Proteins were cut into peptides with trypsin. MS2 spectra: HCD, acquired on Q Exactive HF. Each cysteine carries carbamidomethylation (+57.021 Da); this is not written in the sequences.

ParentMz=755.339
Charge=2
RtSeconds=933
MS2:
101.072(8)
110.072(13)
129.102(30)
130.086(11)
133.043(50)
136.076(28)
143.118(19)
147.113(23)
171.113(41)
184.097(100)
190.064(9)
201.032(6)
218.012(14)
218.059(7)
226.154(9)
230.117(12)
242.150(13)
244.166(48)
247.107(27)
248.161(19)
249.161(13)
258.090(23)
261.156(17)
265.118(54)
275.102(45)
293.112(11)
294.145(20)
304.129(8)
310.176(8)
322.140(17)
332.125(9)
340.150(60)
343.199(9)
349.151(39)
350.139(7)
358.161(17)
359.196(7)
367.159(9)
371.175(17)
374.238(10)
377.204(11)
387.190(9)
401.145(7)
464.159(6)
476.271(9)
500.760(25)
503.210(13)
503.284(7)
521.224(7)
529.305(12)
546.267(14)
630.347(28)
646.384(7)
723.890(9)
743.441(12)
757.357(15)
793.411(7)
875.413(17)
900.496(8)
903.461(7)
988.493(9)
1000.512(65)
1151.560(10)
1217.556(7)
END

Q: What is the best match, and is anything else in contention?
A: EYGCPCITGK[Succinyl]PK
ID confidence: 0.99

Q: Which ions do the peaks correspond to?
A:
| m/z | ion |
|---|---|
| 129.10 | y1-H2O |
| 130.09 | y1-NH3 |
| 133.04 | immonium C(cam) |
| 136.08 | immonium Y |
| 147.11 | y1 |
| 226.15 | y2-H2O |
| 244.17 | y2 |
| 265.12 | a2 |
| 275.10 | b2-H2O |
| 293.11 | b2 |
| 322.14 | a3 |
| 332.13 | b3-H2O |
| 350.14 | b3 |
| 371.18 | int(PCI) |
| 387.19 | int(TGK[Succinyl]) |
| 500.76 | y8++ |
| 529.31 | y4 |
| 630.35 | y5 |
| 743.44 | y6 |
| 757.36 | int(PCITGK[Succinyl]) |
| 903.46 | y7 |
| 1000.51 | y8 |
| 1217.56 | y10 |

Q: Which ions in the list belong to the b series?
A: b2 and b3.

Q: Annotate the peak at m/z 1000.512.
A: For m/z 1000.512, the assignment is y8: the last 8 residues (PCITGKPK), charge 1+.

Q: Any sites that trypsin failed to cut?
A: Zero.

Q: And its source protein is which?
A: Elongation factor G, mitochondrial (Gfm1, Q8K0D5), residues 511 to 522.